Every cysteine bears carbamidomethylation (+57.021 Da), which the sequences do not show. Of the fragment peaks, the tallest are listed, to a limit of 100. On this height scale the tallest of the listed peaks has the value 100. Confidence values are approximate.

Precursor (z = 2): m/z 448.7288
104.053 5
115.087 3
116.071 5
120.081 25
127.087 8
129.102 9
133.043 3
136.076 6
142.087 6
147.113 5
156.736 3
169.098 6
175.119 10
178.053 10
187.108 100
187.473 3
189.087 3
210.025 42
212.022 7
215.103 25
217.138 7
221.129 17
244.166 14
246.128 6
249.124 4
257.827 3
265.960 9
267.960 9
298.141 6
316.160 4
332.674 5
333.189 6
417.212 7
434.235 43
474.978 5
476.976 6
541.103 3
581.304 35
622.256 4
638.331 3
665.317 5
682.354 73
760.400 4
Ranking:
* DVTFTSAR - 0.98
Formula: C38H61N11O14
Calculated monoisotopic mass: 895.4399 Da
Precursor mass error: +3.5 ppm
Matched intensity: 65%
Bond coverage: 5 of 7
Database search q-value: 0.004
Neutral mass: 895.443 Da
Order not fixed by the main ion series: D1-V2, S6-A7
Ions assigned: 175.12 = y1; 333.19 = y3; 434.24 = y4; 581.30 = y5; 682.35 = y6; 215.10 = b2; 316.16 = y3-NH3; 417.21 = y4-NH3; 332.67 = y6-H2O++; 298.14 = b3-H2O; 187.11 = a2; 189.09 = int TS; 221.13 = int TF-CO; 249.12 = int TF; 120.08 = immonium F

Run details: Protease: trypsin. Which instrument and fragmentation? Q Exactive and HCD.